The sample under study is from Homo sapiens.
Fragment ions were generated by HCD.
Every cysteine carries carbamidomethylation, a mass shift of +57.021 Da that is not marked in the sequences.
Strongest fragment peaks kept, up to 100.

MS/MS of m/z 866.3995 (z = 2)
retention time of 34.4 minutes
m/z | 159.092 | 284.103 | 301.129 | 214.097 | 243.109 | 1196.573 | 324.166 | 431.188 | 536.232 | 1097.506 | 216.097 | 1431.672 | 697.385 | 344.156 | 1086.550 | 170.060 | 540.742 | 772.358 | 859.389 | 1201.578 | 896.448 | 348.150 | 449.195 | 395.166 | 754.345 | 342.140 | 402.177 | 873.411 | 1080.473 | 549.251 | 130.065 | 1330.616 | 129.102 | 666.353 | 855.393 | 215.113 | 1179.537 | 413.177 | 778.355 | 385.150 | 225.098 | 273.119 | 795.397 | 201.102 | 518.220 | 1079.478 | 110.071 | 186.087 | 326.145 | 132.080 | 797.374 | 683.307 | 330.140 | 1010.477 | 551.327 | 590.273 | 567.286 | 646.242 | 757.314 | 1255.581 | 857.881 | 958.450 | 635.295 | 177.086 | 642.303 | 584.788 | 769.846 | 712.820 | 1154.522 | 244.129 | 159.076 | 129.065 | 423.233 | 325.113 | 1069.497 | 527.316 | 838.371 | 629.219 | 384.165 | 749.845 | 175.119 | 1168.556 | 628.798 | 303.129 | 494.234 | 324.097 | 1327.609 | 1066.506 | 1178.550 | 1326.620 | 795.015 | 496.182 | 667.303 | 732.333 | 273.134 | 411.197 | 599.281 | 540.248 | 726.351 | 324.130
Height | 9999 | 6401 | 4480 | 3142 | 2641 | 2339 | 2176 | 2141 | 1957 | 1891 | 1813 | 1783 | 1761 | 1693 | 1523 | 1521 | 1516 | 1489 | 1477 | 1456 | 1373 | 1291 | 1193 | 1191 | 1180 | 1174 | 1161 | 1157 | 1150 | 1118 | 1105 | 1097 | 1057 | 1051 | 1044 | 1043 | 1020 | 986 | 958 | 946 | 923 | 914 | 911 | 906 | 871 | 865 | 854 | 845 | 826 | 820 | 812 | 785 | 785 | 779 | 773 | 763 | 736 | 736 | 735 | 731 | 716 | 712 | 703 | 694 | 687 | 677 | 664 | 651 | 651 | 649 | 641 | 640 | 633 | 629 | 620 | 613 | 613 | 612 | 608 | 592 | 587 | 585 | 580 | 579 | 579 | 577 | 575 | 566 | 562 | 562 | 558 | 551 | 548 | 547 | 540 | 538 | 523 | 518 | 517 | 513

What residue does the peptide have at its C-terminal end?
Serine (S)

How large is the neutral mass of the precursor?
Neutral mass = 2 × (m/z − 1.00728) = 1730.784 Da.

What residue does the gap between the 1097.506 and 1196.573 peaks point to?
Observed 99.067, residue mass 99.068, matched to valine (V).

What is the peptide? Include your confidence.
WNTEDKVSHVSTGGGAS
Match probability: 99%

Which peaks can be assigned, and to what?
110.071,Imm-H
129.065,int. GA
159.076,y2-H2O
159.092,Imm-W
177.086,y2
186.087,int. GGA
216.097,y3-H2O
225.098,int. SH
243.109,int. GGGA
244.129,int. DK
273.119,y4-H2O
273.134,a2
284.103,b2-NH3
301.129,b2
303.129,int. STGG
324.166,int. VSH
330.140,y5-H2O
348.150,y5
384.165,b3-H2O
385.150,b3-NH3
402.177,b3
411.197,int. SHVS
423.233,int. VSHV
431.188,y6-H2O
449.195,y6
518.220,y7-H2O
536.232,y7
540.248,b9-H2O²⁺
540.742,b9-NH3²⁺
549.251,b9²⁺
590.273,b10-NH3²⁺
629.219,b5-NH3
635.295,y8
642.303,b11²⁺
646.242,b5
712.820,b13-NH3²⁺
749.845,b14²⁺
754.345,y9-H2O
757.314,b6-NH3
769.846,b15-NH3²⁺
772.358,y9
778.355,b15²⁺
855.393,b7-H2O
857.881,p-NH3²⁺
859.389,y10
873.411,b7
958.450,y11
1069.497,a9
1079.478,b9-H2O
1080.473,b9-NH3
1086.550,y12
1097.506,b9
1178.550,b10-H2O
1179.537,b10-NH3
1196.573,b10
1201.578,y13
1330.616,y14
1431.672,y15

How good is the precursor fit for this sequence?
The m/z calculates to 866.4003, so the error is -0.9 ppm.

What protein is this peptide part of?
Phosphoglycerate kinase 1 (PGK1, P00558), residues 383 to 399 (shared; other genes: 1).

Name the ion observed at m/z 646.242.
m/z 646.242 is due to b5, that is, the first 5 residues (WNTED), charge 1+.

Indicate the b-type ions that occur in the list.
b2, b3, b5, b7, b9, b10, b11, b14 and b15.